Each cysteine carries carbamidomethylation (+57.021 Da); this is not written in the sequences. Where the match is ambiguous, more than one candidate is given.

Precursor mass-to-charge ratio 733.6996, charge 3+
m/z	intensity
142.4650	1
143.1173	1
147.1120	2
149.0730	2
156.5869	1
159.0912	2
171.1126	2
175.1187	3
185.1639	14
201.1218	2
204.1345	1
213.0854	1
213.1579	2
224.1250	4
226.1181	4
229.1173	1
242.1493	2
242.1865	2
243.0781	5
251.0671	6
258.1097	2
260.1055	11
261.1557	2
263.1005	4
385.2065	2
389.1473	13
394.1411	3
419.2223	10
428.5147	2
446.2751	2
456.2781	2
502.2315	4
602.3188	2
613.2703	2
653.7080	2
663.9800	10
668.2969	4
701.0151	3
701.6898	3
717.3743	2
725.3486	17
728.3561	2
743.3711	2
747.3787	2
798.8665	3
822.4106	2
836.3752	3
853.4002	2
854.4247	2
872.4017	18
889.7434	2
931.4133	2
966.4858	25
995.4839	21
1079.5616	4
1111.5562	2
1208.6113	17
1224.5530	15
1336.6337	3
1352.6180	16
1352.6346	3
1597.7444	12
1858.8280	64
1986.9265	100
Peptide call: VIKDFMIQGGDFTRGDGTGGK
Match confidence: secure
Modified residues: none; Chemical formula: C95H151N27O31S; Precursor mass error: -0.9 ppm; Bonds covered: 12 of 20; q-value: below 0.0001; Protein's organism: Homo sapiens; Neutral mass: 2198.077 Da; Order not shown by the fragments: V1-I2, M6-I7, G9-D11, F12-T13, R14-D16, G17-T18
Fragment matches: y1 at 147.1120 | a2 at 185.1639 | y2 at 204.1345 | b2 at 213.1579 | int IQ at 242.1493 | int IK at 242.1865 | y3 at 261.1557 | int DF at 263.1005 | int DFM at 394.1411 | y5 at 419.2223 | b4 at 456.2781 | y14-NH3 2+ at 668.2969 | y8 at 747.3787 | y16 2+ at 798.8665 | y17 2+ at 872.4017 | y10 at 995.4839 | y13 at 1224.5530 | y14 at 1352.6180 | y18 at 1858.8280 | y19 at 1986.9265

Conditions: In terms of species, the sample is from Homo sapiens. Experimental condition: material: kidney glomeruli (laser-microdissected, FFPE biopsy); clinical group: membranous nephropathy. Digestion was done with trypsin. Tandem mass spectra were obtained on Q Exactive.